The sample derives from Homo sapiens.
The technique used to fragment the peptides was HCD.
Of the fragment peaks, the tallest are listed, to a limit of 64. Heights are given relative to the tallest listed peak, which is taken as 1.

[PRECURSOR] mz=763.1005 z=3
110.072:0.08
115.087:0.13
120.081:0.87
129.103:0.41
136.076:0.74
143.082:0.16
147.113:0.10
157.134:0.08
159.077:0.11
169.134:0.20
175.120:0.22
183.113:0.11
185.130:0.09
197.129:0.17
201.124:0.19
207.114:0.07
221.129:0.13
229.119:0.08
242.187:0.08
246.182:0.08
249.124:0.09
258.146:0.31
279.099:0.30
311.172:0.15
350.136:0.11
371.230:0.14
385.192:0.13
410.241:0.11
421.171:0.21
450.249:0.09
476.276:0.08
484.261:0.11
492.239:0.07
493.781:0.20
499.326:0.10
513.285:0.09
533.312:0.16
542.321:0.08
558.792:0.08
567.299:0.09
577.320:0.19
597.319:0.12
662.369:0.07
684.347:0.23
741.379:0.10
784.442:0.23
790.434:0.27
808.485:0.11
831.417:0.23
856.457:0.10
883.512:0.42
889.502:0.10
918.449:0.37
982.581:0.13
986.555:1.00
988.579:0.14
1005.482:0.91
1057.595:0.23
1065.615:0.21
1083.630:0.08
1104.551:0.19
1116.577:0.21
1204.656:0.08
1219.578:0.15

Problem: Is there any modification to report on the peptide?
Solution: None.

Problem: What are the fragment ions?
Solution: y1 = 147.113; y2 = 246.182; y4 = 476.276; y5 = 577.320; y7 = 790.434; y8 = 889.502; y9 = 986.555; y9 2+ = 493.781; y10 = 1057.595; y11 = 1204.656; b2 = 159.077; b3 = 258.146; b4 = 371.230; b5 = 499.326; b8 = 784.442; b9 = 883.512; b10 = 982.581; b11 = 1083.630; b11 2+ = 542.321; y1-H2O = 129.103; b11-H2O = 1065.615; b11-H2O 2+ = 533.312; int PV-CO = 169.134; int VT-H2O = 183.113; int PV = 197.129; int VT = 201.124; int TF-CO = 221.129; int EV = 229.119; int LK = 242.187; int TF = 249.124; int PVN = 311.172; int PGMV = 385.192; int PVNV = 410.241; int PGMVV = 484.261; immonium F = 120.081

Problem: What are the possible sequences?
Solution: TGVLKPGMVVTFAPVNVTTEVK (0.99)

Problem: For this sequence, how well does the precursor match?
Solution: m/z calculated: 763.0959. Resulting error: +6.1 ppm.

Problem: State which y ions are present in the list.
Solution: y1, y2, y4, y5, y7, y8, y9, y10 and y11.